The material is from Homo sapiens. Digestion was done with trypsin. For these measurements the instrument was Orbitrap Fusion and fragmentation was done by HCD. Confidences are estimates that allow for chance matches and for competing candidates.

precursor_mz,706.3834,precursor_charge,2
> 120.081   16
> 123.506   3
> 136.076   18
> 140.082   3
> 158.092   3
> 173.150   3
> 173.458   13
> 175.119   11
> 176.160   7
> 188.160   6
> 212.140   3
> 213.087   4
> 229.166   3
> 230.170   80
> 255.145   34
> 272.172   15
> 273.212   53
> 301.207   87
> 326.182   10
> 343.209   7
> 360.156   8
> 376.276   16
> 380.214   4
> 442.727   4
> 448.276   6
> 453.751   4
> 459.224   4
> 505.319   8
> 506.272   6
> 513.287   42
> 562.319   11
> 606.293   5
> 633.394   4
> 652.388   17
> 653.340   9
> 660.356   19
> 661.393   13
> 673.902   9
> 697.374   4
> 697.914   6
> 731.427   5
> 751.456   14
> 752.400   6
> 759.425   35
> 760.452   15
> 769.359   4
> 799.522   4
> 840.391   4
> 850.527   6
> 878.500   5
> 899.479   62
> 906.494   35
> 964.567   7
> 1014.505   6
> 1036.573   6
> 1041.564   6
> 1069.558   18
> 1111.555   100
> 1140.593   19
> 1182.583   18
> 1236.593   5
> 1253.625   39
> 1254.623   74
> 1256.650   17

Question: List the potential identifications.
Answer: (tmt)-APDFVFYAPR [confident]

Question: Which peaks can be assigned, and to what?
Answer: 175.119 = y1+, 272.172 = y2+, 343.209 = y3+, 506.272 = y4+, 653.340 = y5+, 899.479 = y7+, 1014.505 = y8+, 1111.555 = y9+, 301.207 = b1+, 513.287 = b3+, 660.356 = b4+, 759.425 = b5+, 906.494 = b6+, 1069.558 = b7+, 1140.593 = b8+, 158.092 = y1-NH3+, 255.145 = y2-NH3+, 326.182 = y3-NH3+, 273.212 = a1+, 731.427 = a5+, 878.500 = a6+, 1041.564 = a7+, 697.374 = prec-H2O++, 213.087 = int(PD), 360.156 = int(PDF), 459.224 = int(PDFV), 606.293 = int(PDFVF), 769.359 = int(PDFVFY), 120.081 = immonium F, 136.076 = immonium Y, 230.170 = tag ion
Probable co-eluting peptide: (tmt)-AFNVVFEK(tmt) (2+), giving 376.276 = y1+, 448.276 = b2+, 505.319 = y2+, 562.319 = b3+, 652.388 = y3+, 751.456 = y4+, 760.452 = b5+, 850.527 = y5+, 964.567 = y6+, 1036.573 = b7+